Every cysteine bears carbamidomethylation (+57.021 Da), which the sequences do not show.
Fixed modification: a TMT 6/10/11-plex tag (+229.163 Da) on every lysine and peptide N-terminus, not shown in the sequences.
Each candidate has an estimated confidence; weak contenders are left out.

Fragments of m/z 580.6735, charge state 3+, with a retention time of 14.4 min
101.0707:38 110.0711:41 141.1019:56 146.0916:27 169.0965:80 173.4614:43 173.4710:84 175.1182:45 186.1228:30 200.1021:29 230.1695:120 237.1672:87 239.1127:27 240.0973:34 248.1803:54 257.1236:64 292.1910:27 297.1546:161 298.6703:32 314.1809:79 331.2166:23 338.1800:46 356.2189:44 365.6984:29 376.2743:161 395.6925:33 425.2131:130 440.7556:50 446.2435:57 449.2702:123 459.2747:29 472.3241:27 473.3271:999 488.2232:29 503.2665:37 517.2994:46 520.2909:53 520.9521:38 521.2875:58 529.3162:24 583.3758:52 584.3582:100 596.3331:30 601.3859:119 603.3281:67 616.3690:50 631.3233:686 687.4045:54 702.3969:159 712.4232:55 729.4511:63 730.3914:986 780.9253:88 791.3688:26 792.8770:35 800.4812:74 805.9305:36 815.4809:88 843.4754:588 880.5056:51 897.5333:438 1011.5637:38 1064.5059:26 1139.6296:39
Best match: TDGQVIPAQQPK 99%
Modified residues: only the fixed ones; Formula: C71[13C]8H132N18[15N]2O23; Calculated monoisotopic mass: 1738.9983 Da; Precursor error: +0.2 ppm; Bonds covered: 11 of 11; Protein match: non-specific serine/threonine protein kinase (CTHT_0044110, G0S907); Location: 689-700; Order not fixed by the main ion series: none
Explained peaks:
m/z 101.0707: imm(Q)
m/z 141.1019: internal-PA-28
m/z 169.0965: internal-PA
m/z 200.1021: internal-AQ
m/z 230.1695: cleaved tag
m/z 237.1672: y2^2+
m/z 257.1236: internal-QQ
m/z 297.1546: internal-PAQ
m/z 331.2166: b1
m/z 376.2743: y1
m/z 425.2131: internal-PAQQ
m/z 440.7556: y6-17^2+
m/z 446.2435: b2
m/z 449.2702: y6^2+
m/z 473.3271: y2
m/z 503.2665: b3
m/z 583.3758: y3-18
m/z 584.3582: y3-17
m/z 601.3859: y3
m/z 603.3281: a4
m/z 631.3233: b4
m/z 702.3969: a5
m/z 712.4232: y4-17
m/z 729.4511: y4
m/z 730.3914: b5
m/z 800.4812: y5
m/z 815.4809: a6
m/z 843.4754: b6
m/z 880.5056: y6-17
m/z 897.5333: y6
m/z 1011.5637: b8
m/z 1139.6296: b9

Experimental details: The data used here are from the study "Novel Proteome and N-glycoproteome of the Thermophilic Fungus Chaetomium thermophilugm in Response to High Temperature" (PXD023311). The biological material was derived from Thermochaetoides thermophila. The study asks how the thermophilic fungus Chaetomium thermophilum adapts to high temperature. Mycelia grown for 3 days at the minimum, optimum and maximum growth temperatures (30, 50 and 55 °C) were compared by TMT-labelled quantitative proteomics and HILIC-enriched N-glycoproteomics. Sample details: strain: CGMCC 3.17990; material: mycelium; medium: CCM medium; time: 3 days growth; temperature: 30, 50 and 55 °C mixed in one TMT set; fraction: 2. For digestion, trypsin was used. Spectra were acquired by HCD fragmentation; the instrument was Q Exactive Plus.